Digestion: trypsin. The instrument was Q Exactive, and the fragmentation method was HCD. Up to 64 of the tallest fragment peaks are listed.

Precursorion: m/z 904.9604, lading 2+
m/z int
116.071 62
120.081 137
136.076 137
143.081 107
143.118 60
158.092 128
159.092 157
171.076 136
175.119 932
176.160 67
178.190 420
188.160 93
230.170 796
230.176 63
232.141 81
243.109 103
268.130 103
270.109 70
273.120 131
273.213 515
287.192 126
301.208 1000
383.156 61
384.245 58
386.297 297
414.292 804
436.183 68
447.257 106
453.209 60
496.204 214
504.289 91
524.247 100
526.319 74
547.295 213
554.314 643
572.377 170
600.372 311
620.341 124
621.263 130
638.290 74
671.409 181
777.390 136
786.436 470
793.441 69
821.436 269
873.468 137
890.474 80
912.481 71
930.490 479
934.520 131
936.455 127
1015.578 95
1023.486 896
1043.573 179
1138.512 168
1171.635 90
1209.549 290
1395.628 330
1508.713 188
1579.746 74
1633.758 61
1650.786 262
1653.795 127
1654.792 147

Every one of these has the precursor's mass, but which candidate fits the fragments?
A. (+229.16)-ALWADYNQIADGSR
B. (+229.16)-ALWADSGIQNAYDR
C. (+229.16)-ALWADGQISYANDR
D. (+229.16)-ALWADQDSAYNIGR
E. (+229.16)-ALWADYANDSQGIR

B

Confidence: 0.99
Assignments: b1 at 301.208, y1 at 175.119, y9 at 1023.486, b2 at 414.292, cleaved tag at 230.170, a1 at 273.213, b7 at 930.490, b5 at 786.436, y12 at 1395.628, b3 at 600.372, a2 at 386.297, y11 at 1209.549, y13 at 1508.713, b4 at 671.409, b8 at 1043.573, a3 at 572.377, y10 at 1138.512, immonium W at 159.092, b6 at 873.468, immonium Y at 136.076, y2-NH3 at 273.120, y5-NH3 at 621.263, y1-NH3 at 158.092, y8 at 936.455, int(QN) at 243.109, y4 at 524.247, a8 at 1015.578, b9 at 1171.635, y5 at 638.290, b7-H2O at 912.481, y3-NH3 at 436.183, y3 at 453.209